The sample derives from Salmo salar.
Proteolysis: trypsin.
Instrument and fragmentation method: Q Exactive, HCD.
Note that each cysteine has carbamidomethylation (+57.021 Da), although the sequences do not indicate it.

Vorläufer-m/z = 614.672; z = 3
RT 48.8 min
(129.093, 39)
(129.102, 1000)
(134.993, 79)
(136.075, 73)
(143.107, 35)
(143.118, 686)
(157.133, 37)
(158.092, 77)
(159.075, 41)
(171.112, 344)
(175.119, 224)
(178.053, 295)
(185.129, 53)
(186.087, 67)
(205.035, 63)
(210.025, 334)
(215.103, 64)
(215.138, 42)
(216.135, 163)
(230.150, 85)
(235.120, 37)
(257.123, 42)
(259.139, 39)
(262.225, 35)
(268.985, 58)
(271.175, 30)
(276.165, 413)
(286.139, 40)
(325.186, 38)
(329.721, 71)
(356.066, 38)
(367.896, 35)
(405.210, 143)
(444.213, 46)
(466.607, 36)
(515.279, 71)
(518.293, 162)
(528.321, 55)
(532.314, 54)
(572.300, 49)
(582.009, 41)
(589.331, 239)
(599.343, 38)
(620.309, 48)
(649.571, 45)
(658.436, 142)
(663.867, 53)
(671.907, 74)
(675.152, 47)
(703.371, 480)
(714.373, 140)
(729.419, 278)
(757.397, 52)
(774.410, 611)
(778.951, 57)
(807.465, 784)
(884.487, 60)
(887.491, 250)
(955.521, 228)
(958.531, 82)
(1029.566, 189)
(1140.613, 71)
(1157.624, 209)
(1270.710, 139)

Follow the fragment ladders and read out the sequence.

Precursor m/z 614.672 at 3+ works out to 1840.994 Da neutral mass.

y ladder, starting at 19.018 for water plus a proton, read from the C-terminus:
y1 175.119: +156.101 = R
y2 276.165: +101.046 = T
y3 405.210: +129.045 = E
y4 518.293: +113.083 = L/I
y5 589.331: +71.038 = A
y6 703.371: +114.040 = N
y7 774.410: +71.039 = A
y8 887.491: +113.081 = L/I
y9 958.531: +71.040 = A
y10 1029.566: +71.035 = A
y11 1157.624: +128.058 = Q
y12 1270.710: +113.086 = L/I
From: last y ion; to: whole peptide (MH+); difference: 571.29 = a gap, not read here

b ladder from the N-terminus, baseline proton = 1.007:
b2 171.112: +170.105 = possibly A + V, or G + L/I
b3 286.139: +115.027 = D
b5 444.213: +158.074 = possibly A + S, or G + T
b6 572.300: +128.087 = K
b? 884.487: +312.187 = maybe R + R
b? 955.521: +71.034 = A

Reading, N- to C-terminus: [170.105 Da]D[158.074 Da]KLQAALANALETR (unresolved stretches are given as masses). Any L could be I.

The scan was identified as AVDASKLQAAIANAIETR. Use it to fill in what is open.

The gap of 170.105 is AV, calculated 170.106.
The gap of 158.074 is AS, calculated 158.069.
The whole peptide comes to 1841.001 Da, against 1840.994 measured.

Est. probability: 0.99
Ions assigned: a2 (143.118), int AI-CO (157.133), y1-NH3 (158.092), int AS (159.075), b2 (171.112), y1 (175.119), int AI (185.129), int AN (186.087), int VD (215.103), int SK (216.135), int ANA (257.123), y2-NH3 (259.139), y2 (276.165), b3 (286.139), y3 (405.210), b5 (444.213), y4 (518.293), b6 (572.300), y5 (589.331), y6 (703.371), y7 (774.410), b9 (884.487), y8 (887.491), b10 (955.521), y9 (958.531), y10 (1029.566), y11-NH3 (1140.613), y11 (1157.624), y12 (1270.710)